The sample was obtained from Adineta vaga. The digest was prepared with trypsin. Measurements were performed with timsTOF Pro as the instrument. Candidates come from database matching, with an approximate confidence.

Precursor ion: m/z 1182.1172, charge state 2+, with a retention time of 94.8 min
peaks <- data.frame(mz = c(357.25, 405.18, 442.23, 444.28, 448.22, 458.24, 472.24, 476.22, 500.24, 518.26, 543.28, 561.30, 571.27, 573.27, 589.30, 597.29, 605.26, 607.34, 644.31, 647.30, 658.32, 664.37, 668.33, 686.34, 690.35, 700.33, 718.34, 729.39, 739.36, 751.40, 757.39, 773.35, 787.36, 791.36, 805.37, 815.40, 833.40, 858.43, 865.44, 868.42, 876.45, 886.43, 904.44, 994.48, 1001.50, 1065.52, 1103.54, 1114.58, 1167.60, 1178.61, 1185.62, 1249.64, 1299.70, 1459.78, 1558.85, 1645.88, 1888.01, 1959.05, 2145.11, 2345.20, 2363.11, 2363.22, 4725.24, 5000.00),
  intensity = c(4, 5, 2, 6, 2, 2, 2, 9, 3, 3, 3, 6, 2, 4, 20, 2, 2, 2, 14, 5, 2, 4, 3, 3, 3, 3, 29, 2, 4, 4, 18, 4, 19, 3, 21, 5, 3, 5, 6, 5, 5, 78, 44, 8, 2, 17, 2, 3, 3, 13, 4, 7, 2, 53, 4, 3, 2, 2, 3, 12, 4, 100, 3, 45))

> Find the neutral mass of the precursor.
In daltons, 2362.220, from (m/z − 1.00728) × 2.

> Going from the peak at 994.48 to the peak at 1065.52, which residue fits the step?
A residue mass of 71.04, that of alanine (A), matches the observed gap of 71.04.

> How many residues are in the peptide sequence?
Peptide length = 23 residues.

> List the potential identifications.
AFADALESVPLALAENSGYSPIK
Estimated confidence: very high, 99%

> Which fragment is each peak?
357.25: y3
405.18: b4
444.28: y4
448.22: a5
476.22: b5
561.30: a6
589.30: b6
607.34: y5
664.37: y6
690.35: a7
700.33: b7-H2O
718.34: b7
751.40: y7
787.36: b8-H2O
805.37: b8
865.44: y8
876.45: a9
886.43: b9-H2O
904.44: b9
994.48: y9
1001.50: b10
1065.52: y10
1114.58: b11
1167.60: b12-H2O
1178.61: y11
1185.62: b12
1249.64: y12
1459.78: y14
1558.85: y15
1645.88: y16
1888.01: y18
1959.05: y19
2145.11: y21
2363.22: prec

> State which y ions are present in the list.
y3, y4, y5, y6, y7, y8, y9, y10, y11, y12, y14, y15, y16, y18, y19 and y21.

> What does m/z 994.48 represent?
The annotation at m/z 994.48 is y9, which stands for the last 9 residues (ENSGYSPIK), charge 1+.

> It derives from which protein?
T-complex protein 1 subunit epsilon (IZO911_LOCUS23471, A0A814PPT6, Adineta steineri), residues 524 to 546; the same sequence is also encoded elsewhere (other genes: 4).